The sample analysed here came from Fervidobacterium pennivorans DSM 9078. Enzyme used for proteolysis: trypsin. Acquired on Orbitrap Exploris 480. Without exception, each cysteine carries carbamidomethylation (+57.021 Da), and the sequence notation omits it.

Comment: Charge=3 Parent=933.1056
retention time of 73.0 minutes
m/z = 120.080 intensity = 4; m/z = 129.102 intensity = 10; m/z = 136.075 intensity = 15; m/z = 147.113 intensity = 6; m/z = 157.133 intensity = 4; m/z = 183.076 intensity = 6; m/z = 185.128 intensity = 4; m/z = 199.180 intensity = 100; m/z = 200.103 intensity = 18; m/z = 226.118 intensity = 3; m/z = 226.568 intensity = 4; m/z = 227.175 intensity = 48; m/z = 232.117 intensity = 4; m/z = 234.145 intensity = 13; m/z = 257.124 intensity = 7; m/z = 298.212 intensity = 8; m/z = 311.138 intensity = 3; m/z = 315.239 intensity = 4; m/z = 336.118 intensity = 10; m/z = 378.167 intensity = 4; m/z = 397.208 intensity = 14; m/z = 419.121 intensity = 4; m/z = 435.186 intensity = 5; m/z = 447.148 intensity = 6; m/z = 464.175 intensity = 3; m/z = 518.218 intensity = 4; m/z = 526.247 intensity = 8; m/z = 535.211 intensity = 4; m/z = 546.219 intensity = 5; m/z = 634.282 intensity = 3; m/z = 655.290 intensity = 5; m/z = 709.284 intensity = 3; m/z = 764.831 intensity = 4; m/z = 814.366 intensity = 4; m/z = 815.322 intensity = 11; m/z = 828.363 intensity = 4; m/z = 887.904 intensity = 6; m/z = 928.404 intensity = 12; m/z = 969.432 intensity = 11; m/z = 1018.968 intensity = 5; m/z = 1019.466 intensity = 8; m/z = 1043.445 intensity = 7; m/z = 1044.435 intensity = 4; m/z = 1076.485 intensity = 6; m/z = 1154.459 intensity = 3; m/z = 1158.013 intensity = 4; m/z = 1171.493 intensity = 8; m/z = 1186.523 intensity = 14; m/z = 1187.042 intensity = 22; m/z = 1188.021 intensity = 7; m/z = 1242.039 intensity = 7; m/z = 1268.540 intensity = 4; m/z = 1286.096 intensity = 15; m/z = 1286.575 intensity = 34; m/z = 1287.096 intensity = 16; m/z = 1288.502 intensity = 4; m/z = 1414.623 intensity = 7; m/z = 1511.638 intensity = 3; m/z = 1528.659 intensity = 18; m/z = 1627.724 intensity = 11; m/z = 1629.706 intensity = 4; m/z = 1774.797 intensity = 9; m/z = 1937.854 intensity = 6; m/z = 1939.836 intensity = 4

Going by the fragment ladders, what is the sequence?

For the precursor at m/z 933.1056 in charge state 3+, the neutral mass is 2796.295 Da.

From the C-terminus, the y series, with water plus one proton (19.018) as its origin:
y1 147.113: +128.095 = K
y2 234.145: +87.032 = S
y3 397.208: +163.063 = Y
y4 526.247: +129.039 = E
y5 655.290: +129.043 = E
y6 815.322: +160.032 = C(+57.02)
y7 928.404: +113.082 = L/I
y9 1171.493: +243.089 = maybe D + Q, or E + N, or G + W; order not shown
y11 1414.623: +243.130 = maybe D + K, or R + S; order not shown
y12 1528.659: +114.036 = N
y13 1627.724: +99.065 = V
y14 1774.797: +147.073 = F
y15 1937.854: +163.057 = Y
End of the y ladder to MH+: 859.45 = an unread stretch

b series, read from the N-terminus, beginning at a proton (1.007):
b2 227.175: +226.168 = possibly L/I + L/I
b3 298.212: +71.037 = A

From b 298.212, y 1937.854 and the neutral mass: 562.24 = an unread stretch

Reading, N- to C-terminus: [gap 226.168]A[gap 562.24]YFVN[gap 243.130][gap 243.089]LCEEYSK (unresolved stretches are given as masses). I and L are not distinguished.

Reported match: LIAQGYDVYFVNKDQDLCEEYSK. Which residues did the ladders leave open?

226.168 Da is LI, whose residues add up to 226.168.
562.24 Da is QGYDV, whose residues add up to 562.239.
243.130 Da is KD, whose residues add up to 243.122.
243.089 Da is QD, whose residues add up to 243.086.
The peptide's calculated mass is 2796.295 Da.

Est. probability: 0.99
Fragment assignments: {"imm. F": 120.080, "y1-18": 129.102, "imm. Y": 136.075, "y1": 147.113, "int. IA-28": 157.133, "int. IA": 185.128, "a2": 199.180, "int. AQ": 200.103, "b2": 227.175, "y2": 234.145, "int. AQG": 257.124, "b3": 298.212, "int. YF": 311.138, "int. GYD": 336.118, "int. YDV": 378.167, "y3": 397.208, "int. CEE": 419.121, "int. GYDV": 435.186, "int. QGYD": 464.175, "y4": 526.247, "y5": 655.290, "y12^2": 764.831, "y13^2": 814.366, "y6": 815.322, "y14^2": 887.904, "y7": 928.404, "y15^2": 969.432, "y16^2": 1018.968, "y16^2 isotope": 1019.466, "y17^2": 1076.485, "y9-17": 1154.459, "y18^2": 1158.013, "y9": 1171.493, "y19^2": 1186.523, "y20-17^2": 1242.039, "y11": 1414.623, "y12-17": 1511.638, "y12": 1528.659, "y13": 1627.724, "y14": 1774.797, "y15": 1937.854}